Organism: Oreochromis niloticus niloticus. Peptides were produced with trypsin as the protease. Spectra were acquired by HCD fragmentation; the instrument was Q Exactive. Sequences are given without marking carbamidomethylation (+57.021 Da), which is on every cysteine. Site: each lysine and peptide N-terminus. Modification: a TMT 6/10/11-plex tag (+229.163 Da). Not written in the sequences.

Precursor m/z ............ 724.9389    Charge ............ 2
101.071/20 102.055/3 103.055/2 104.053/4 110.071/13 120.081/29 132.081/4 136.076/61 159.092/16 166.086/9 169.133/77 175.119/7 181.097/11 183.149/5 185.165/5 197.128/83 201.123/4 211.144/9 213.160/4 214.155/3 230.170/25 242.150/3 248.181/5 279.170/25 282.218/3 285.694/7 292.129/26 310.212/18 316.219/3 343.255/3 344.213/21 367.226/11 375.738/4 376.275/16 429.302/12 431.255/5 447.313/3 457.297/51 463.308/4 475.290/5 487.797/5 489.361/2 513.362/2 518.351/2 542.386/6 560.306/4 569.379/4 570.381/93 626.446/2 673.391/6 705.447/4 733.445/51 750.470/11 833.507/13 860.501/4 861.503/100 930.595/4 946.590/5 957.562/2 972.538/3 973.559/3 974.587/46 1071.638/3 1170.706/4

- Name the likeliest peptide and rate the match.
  {"NLIYQLPVIF": "confident"}

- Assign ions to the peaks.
  861.503 b5, 570.381 b3, 197.128 int PV, 169.133 int PV-CO, 136.076 imm. Y, 733.445 b4, 457.297 b2, 974.587 b6, 120.081 imm. F, 292.129 int YQ, 230.170 whole tag, 279.170 y2, 344.213 b1, 101.071 imm. Q, 310.212 int LPV, 833.507 a5, 429.302 a2, 166.086 y1, 211.144 int LP, 542.386 a3, 946.590 a6, 475.290 y4, 183.149 int LP-CO, 185.165 int VI-CO, 705.447 a4, 1170.706 b8, 213.160 int VI, 242.150 int QL, 316.219 a1, 1071.638 b7, 214.155 int QL-CO, 957.562 b6-NH3

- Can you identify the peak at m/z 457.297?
  The ion b2 accounts for m/z 457.297: the first 2 residues (NL), charge 1+.

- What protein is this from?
  EH domain-containing protein 2 (LOC102076498, I3JDV5), residues 328 to 337; it is shared, with other genes numbering 1.

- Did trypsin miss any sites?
  Missed sites: 0.

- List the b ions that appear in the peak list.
  b1, b2, b3, b4, b5, b6, b7 and b8.